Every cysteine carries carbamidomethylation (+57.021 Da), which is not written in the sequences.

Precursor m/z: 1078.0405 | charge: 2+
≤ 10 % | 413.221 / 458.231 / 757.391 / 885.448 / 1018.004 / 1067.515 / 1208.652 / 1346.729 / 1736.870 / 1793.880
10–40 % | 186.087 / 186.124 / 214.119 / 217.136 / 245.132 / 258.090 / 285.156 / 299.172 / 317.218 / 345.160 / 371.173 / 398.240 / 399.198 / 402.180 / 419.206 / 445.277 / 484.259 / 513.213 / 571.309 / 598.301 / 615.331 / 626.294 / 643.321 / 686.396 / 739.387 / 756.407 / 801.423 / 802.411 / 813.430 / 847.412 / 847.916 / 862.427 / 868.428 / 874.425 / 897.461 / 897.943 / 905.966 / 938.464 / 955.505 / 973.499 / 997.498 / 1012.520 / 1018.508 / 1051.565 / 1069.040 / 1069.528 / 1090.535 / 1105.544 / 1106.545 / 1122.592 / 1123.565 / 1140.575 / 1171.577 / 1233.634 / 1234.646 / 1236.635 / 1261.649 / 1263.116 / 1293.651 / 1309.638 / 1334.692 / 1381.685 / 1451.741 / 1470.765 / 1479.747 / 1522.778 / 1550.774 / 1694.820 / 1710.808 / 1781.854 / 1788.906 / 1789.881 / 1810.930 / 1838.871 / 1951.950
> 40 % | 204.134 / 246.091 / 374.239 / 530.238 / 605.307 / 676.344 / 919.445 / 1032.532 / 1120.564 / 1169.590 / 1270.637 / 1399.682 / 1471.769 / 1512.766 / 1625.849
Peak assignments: 204.134 [y2], 317.218 [y3], 374.239 [y4], 445.277 [y5], 605.307 [y6], 676.344 [y7], 862.427 [y8], 919.445 [y9], 1032.532 [y10], 1169.590 [y11], 1270.637 [y12], 1399.682 [y13], 1512.766 [y14], 1625.849 [y15], 813.430 [y15++], 1810.930 [y17], 905.966 [y17++], 955.505 [y18++], 1012.520 [y19++], 246.091 [b2], 345.160 [b3], 402.180 [b4], 530.238 [b5], 643.321 [b6], 756.407 [b7], 885.448 [b8], 1123.565 [b10], 1236.635 [b11], 1293.651 [b12], 1479.747 [b13], 1550.774 [b14], 1710.808 [b15], 1781.854 [b16], 1838.871 [b17], 1951.950 [b18], 186.124 [y2-H2O], 1381.685 [y13-H2O], 1736.870 [y16-NH3], 1793.880 [y17-NH3], 897.461 [y17-NH3++], 513.213 [b5-NH3], 626.294 [b6-NH3], 739.387 [b7-NH3], 868.428 [b8-NH3], 1105.544 [b10-H2O], 615.331 [a6], 1208.652 [a11], 1451.741 [a13], 1522.778 [a14], 1069.040 [precursor-H2O++], 1069.528 [precursor-NH3++], 186.087 [int(GQ)], 214.119 [int(NV)], 285.156 [int(VGQ)], 299.172 [int(GQI)], 398.240 [int(VGQI)], 399.198 [int(NVGQ)], 1106.545 [b10-H2O 13C]
Leading candidate: MNVGQILETHLGWACAGLGK (almost certain)
Mods: only the fixed ones
Formula: C94H151N27O27S2
Monoisotopic mass: 2154.0714 Da
Error: -2.3 ppm
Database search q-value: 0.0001
Measured neutral mass: 2154.066 Da

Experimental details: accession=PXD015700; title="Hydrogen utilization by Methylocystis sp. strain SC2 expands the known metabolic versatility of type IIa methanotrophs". The origin of the sample is Methylocystis hydrogenophila. Recorded for this sample: strain: SC2; material: cells. The digestion used trypsin. For these measurements the instrument was Q Exactive.